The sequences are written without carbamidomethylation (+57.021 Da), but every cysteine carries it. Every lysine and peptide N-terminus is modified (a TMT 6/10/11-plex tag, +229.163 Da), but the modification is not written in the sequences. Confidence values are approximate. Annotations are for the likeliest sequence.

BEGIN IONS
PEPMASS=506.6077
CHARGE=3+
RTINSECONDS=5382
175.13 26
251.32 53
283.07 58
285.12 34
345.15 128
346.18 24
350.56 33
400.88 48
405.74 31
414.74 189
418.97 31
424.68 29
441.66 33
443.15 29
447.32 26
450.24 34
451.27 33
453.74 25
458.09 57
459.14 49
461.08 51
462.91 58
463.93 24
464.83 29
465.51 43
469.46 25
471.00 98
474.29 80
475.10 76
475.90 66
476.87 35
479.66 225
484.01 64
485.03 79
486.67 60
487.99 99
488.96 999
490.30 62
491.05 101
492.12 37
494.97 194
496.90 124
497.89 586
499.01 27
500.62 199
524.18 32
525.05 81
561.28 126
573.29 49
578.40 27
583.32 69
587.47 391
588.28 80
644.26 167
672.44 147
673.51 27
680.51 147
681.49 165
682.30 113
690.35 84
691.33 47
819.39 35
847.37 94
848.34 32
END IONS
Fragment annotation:
y1	175.13
y4	474.29
y5	561.28
y6	690.35
y7	819.39
b5 2+	414.74
b6 2+	479.66
b9 2+	644.26
b10 2+	672.44
b3-NH3	583.32
b4-H2O	681.49
b1 or y3	345.15
y10 2+ or b8 2+	587.47
y6 13C	691.33
Potential peptides:
1) DRVVEESELGR [very high, 99%]
Modifications: only the fixed ones
Chemical formula: C60[13C]4H109N18[15N]O23
Calculated monoisotopic mass: 1516.8048 Da
Intensity explained: 30%
Bond coverage: 6 of 10
Organism: Rattus norvegicus
Neutral mass: 1516.801 Da
Order not shown by the fragments: D1-V4, E8-L9

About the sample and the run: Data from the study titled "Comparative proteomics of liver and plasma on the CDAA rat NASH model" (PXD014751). Organism of origin: Rattus norvegicus. The sample: strain: Han Wistar (RjHan:WI); time: 12 weeks on diet; diet: CDAA and CSAA animals mixed in one TMT plex. enzyme=trypsin. Spectra were acquired by CID fragmentation; the instrument was Orbitrap Fusion Lumos. MS2 resolution: low (0.5 m/z tolerance).